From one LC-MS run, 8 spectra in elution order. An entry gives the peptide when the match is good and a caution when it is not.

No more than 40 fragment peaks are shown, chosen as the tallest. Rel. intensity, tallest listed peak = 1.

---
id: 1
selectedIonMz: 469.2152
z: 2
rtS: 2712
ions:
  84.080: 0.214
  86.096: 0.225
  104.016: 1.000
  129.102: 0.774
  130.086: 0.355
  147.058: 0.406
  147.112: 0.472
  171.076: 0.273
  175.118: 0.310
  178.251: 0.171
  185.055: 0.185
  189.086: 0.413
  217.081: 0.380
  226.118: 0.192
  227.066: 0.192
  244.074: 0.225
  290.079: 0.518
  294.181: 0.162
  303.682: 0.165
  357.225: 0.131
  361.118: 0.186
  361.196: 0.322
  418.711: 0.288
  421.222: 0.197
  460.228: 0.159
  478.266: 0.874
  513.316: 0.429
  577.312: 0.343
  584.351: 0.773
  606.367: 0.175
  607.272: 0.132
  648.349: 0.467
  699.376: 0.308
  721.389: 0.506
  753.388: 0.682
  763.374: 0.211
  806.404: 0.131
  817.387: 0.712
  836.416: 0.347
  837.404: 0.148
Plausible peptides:
- C[+71.0371]DAGVVM[+15.9949]R	very likely
Annotation:
a1 147.058
y1 175.118
b2 290.079
y3-CH4SO 357.225
b3 361.118
y3 421.222
y5-CH4SO 513.316
y5 577.312
y6-CH4SO 584.351
y6 648.349
y7-CH4SO 699.376
y7 763.374

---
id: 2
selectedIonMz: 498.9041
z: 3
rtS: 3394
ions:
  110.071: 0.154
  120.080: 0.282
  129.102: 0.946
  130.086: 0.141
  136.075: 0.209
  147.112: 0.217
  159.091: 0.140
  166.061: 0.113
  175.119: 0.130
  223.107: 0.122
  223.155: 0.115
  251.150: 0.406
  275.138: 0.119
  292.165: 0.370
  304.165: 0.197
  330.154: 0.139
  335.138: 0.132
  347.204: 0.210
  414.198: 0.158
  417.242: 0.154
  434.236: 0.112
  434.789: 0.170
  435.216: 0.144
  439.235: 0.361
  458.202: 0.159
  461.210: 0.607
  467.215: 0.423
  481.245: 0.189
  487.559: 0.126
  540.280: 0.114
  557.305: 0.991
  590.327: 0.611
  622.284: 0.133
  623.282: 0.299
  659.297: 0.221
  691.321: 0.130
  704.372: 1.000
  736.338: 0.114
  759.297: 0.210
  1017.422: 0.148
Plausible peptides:
- LHNLEEHDSSWK	near certain
Annotation:
imm. H 110.071
y1-H2O 129.102
y1-NH3 130.086
y1 147.112
imm. W 159.091
a2 223.155
b2 251.150
b5^2 304.165
y11^3 461.210
y5 622.284
y11^2 691.321
y8 1017.422

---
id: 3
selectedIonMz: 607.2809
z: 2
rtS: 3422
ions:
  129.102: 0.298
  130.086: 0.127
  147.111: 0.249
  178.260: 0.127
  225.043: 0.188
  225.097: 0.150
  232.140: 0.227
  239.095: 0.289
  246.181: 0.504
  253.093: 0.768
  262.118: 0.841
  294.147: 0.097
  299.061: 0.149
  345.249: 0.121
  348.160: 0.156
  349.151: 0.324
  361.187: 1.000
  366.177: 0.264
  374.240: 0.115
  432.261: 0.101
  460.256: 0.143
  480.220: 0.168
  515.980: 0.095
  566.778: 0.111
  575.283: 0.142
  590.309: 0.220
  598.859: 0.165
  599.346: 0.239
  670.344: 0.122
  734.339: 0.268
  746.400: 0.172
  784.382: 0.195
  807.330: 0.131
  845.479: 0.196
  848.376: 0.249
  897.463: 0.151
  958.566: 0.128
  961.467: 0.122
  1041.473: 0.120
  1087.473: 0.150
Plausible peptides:
- DHINPDDLM(ox)K	near certain
Annotation:
y1-H2O 129.102
y1-NH3 130.086
y1 147.111
a2 225.097
b2 253.093
y2 294.147
b3 366.177
b4 480.220
precursor-CH4SO^2 575.283
y6-CH4SO 670.344
y6 734.339
y7-CH4SO 784.382
b7 807.330
y7 848.376
y8-CH4SO 897.463
y8 961.467

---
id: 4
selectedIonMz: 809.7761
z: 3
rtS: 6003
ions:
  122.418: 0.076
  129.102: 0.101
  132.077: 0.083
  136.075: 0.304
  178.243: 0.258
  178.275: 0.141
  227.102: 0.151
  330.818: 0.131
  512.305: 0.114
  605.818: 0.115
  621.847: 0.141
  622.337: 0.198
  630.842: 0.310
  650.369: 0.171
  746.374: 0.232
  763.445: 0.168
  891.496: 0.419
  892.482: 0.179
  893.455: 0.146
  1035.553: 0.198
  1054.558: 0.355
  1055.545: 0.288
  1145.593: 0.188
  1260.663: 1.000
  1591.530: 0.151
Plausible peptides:
- LSHQAILQYIPESGLSTLEISK	toss-up
Annotation:
y1-H2O 129.102
imm. Y 136.075
int PE 227.102
y12-NH3^2 622.337
y12^2 630.842
b6 650.369
b7 763.445
b8 891.496
b9 1054.558
y11-H2O 1145.593
y12 1260.663

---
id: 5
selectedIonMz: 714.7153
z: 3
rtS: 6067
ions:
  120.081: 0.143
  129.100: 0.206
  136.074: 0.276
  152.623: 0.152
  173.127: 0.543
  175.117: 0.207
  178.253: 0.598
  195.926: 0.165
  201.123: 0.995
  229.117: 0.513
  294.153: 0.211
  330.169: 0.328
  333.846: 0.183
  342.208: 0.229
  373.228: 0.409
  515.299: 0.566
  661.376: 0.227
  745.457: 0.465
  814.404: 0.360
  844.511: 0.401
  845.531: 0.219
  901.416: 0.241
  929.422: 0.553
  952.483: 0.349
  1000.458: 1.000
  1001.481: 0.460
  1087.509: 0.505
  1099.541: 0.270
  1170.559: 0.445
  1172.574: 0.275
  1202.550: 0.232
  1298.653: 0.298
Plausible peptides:
- HRPIALGVQGLADTYMMLR	very likely
Annotation:
imm. Y 136.074
y1 175.117
b7^2 373.228
b10^2 515.299
b7 745.457
y6 814.404
b8 844.511
y7 929.422
y8 1000.458
y10 1170.559

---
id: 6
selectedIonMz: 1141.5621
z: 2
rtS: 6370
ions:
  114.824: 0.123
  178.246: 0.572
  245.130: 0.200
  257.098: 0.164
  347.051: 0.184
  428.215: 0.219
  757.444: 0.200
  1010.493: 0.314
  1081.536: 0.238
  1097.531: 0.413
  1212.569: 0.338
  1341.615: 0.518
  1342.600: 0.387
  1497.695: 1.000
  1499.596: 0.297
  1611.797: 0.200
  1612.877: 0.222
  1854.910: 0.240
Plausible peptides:
- LAGADPFLGVEMASTGEVASFGR	very likely
Annotation:
int PF 245.130
b5 428.215
y10 1010.493
y11 1081.536
y12 1212.569
y13 1341.615
y15 1497.695
y18 1854.910

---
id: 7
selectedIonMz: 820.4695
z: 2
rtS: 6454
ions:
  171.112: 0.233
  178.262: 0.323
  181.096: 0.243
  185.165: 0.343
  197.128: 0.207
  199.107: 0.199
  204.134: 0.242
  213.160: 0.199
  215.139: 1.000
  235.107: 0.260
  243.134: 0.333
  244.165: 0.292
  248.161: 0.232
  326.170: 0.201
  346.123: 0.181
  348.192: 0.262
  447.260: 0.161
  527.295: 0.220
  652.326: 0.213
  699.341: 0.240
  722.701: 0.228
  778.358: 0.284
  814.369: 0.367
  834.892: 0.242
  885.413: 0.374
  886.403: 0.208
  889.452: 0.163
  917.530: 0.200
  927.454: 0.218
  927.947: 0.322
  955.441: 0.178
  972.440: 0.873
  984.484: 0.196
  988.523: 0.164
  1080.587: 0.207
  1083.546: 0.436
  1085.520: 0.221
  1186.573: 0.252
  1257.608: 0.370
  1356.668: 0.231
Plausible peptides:
- SFIVLYLTSTTGLPK	very likely
Annotation:
b2 235.107
y2 244.165
b3 348.192
b4 447.260
y9 917.530
y10 1080.587

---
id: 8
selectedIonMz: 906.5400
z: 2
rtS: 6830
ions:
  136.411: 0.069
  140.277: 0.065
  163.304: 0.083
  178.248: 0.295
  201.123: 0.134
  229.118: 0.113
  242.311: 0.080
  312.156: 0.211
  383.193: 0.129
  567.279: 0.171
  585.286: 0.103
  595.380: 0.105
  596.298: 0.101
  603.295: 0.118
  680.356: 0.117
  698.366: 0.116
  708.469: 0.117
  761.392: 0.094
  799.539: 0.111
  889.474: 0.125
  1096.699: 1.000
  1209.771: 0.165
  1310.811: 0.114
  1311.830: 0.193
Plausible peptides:
- EVTATTLPSLLALLLEK	very likely
Annotation:
a2 201.123
b2 229.118
b3-H2O 312.156
b4-H2O 383.193
b6-H2O 585.286
int PSLLAL 595.380
b6 603.295
b7-H2O 698.366
y7 799.539
y10 1096.699
y11 1209.771
y12 1310.811

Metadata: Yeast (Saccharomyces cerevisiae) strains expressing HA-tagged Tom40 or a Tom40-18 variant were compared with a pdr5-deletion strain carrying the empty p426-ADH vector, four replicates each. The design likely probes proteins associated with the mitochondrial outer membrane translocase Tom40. Experimental condition: organism: Saccharomyces cerevisiae. Digest: trypsin. For these spectra the fragmentation method was HCD.